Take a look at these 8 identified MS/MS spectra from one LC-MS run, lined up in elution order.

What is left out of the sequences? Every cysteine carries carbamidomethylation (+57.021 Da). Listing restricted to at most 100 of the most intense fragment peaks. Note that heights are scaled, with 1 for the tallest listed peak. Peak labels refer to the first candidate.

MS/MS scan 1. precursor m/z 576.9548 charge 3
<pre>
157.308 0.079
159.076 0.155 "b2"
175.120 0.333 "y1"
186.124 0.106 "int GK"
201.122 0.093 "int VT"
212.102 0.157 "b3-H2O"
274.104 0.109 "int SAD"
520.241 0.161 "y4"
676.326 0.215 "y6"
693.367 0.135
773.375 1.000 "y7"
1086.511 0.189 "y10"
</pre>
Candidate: ASADIGKGQQPGVTEDR, probability 0.90
Protein: Multidrug efflux outer membrane protein OprN (oprN, Q9I0Y7)
Species: Pseudomonas aeruginosa
Residues the ladder does not order: A1-S2, A3-K7, G8-Q10, G12-V13, T14-D16

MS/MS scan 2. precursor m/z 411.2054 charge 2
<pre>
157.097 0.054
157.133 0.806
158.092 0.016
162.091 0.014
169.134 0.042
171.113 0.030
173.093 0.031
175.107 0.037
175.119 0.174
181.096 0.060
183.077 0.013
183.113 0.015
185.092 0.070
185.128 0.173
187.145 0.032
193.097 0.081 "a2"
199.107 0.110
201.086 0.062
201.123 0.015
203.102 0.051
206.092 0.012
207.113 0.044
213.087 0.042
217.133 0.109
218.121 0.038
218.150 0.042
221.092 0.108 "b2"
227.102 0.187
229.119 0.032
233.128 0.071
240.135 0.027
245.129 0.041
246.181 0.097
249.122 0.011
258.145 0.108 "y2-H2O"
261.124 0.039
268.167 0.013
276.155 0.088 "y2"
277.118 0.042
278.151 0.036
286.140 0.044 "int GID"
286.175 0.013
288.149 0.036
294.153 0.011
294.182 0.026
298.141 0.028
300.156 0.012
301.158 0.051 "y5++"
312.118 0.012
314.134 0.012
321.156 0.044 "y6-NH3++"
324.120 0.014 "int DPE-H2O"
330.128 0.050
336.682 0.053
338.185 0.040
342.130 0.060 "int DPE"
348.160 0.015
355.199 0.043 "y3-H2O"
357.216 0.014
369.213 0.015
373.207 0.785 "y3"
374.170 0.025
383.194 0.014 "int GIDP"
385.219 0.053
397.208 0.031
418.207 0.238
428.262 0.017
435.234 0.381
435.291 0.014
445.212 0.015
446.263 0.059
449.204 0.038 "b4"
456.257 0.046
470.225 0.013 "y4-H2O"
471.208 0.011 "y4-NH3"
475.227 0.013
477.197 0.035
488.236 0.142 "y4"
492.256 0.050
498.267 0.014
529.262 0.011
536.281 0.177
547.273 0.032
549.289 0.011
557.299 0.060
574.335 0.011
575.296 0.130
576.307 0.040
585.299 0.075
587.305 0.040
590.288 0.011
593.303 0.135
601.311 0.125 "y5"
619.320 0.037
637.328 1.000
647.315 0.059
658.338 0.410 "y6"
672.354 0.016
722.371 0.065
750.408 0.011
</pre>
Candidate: YGIDPEK, probability 0.99
Protein: Pyruvate dehydrogenase E1 component (aceE, Q59637)
Species: Pseudomonas aeruginosa
Residues the ladder does not order: E6-K7

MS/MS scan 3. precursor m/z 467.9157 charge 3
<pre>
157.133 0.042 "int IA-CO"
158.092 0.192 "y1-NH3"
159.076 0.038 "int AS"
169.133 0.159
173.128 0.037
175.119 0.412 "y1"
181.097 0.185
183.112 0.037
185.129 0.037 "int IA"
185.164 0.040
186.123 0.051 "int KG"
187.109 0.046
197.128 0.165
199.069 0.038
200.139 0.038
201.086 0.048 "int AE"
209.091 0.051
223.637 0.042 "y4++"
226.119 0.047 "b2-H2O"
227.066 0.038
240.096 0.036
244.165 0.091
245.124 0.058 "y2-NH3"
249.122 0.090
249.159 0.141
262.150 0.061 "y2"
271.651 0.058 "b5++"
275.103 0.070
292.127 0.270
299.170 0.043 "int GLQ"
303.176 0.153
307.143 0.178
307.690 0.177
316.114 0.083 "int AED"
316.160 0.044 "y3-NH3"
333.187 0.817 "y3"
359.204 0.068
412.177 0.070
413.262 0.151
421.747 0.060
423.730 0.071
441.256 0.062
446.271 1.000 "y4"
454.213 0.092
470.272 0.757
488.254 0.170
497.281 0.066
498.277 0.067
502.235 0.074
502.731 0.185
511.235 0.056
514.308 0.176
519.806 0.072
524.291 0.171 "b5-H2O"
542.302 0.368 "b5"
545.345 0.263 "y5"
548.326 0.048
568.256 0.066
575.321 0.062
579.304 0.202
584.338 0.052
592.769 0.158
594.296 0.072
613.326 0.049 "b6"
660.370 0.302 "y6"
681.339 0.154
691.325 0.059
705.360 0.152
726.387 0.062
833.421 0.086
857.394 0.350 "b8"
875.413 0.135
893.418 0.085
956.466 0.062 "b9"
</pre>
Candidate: DKGLQAEDVIASR, probability 0.99
Protein: Probable cold-shock protein (PA0961, Q9I4Z8)
Species: Pseudomonas aeruginosa
Residues the ladder does not order: D1-Q5

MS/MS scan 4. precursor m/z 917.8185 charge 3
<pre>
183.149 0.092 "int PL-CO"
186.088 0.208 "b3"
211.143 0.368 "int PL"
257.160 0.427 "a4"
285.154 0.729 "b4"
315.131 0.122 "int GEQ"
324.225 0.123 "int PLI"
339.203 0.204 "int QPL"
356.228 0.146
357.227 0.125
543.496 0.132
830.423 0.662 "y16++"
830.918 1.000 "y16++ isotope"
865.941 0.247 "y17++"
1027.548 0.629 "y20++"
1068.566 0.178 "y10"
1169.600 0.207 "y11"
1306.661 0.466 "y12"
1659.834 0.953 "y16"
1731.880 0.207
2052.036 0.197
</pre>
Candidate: GAGVVGEQPLIAPGAQHTYTSGTVLATR, probability 0.90
Protein: Protein ApaG (apaG, Q9I5U6)
Species: Pseudomonas aeruginosa
Residues the ladder does not order: G1-G3, V5-Q8, P9-I11, P13-Q16, Y19-R28

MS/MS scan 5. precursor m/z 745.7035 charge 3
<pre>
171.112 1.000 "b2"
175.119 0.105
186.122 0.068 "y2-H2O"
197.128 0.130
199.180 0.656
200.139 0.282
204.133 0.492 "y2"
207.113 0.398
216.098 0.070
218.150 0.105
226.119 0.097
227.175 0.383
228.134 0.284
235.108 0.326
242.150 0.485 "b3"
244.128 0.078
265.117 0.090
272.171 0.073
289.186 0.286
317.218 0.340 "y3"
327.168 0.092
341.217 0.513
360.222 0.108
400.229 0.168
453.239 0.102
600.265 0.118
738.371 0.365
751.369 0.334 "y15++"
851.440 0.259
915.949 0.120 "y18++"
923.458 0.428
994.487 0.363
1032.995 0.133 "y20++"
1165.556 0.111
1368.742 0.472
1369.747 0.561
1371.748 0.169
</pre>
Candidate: AVAYESLGDLHDGVM(+15.99)SASVIGK, probability 0.90
Protein: WG repeat-containing protein (PA3716, Q9HXS5)
Species: Pseudomonas aeruginosa
Residues the ladder does not order: A1-V2, E5-L7, G8-V19, G21-K22

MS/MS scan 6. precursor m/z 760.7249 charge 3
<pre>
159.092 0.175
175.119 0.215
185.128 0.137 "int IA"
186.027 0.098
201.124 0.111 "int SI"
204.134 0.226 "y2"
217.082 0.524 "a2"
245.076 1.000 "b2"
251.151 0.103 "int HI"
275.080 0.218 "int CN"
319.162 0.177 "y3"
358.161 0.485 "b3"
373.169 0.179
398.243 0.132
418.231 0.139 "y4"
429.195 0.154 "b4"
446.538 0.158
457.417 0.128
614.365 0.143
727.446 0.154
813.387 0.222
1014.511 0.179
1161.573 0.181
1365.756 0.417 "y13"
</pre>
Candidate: DEIAVCNLGSINLVNHIVDGK, probability 0.90
Protein: Ribonucleoside-diphosphate reductase (nrdA, Q9I4I1)
Species: Pseudomonas aeruginosa
Residues the ladder does not order: D1-E2, V5-L8, G9-I17, G20-K21

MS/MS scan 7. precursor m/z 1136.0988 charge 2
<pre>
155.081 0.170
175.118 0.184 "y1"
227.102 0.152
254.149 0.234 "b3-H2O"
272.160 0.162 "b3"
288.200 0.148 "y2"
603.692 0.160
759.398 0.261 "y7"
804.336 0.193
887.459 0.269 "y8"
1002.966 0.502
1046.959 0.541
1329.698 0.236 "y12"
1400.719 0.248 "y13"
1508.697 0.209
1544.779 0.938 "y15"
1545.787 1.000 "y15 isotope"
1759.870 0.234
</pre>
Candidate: LSALQDVGSATELVQGADDILR, probability 0.90
Protein: Heme biosynthesis operon protein HemX (PA5258, Q9HTT7)
Species: Pseudomonas aeruginosa
Residues the ladder does not order: L1-A3, L4-V7, G8-S9, T11-V14, G16-I20

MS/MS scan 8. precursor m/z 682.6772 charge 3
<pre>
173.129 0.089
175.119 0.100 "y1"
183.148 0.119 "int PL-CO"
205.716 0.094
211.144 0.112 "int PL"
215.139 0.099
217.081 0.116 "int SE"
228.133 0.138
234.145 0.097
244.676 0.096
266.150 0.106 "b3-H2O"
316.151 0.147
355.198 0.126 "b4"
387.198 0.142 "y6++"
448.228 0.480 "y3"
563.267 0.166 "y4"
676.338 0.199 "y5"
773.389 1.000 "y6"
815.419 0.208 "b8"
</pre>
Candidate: SPVAFLEALSEEPLDWSR, probability 0.90
Protein: 6-phosphogluconolactonase (pgl, Q9X2N2)
Species: Pseudomonas aeruginosa
Residues the ladder does not order: S1-A4, F5-A8, L9-E12, W16-S17

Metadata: The sample was prepared from Pseudomonas aeruginosa PAO1. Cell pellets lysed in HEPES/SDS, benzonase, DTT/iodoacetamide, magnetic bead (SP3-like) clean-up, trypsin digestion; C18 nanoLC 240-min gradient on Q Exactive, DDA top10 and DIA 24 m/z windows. Experimental condition: material: cells; medium: M9 minimal medium; time: 16 h (mid-log phase). Digestion of the proteins employed trypsin. The instrument used was Q Exactive.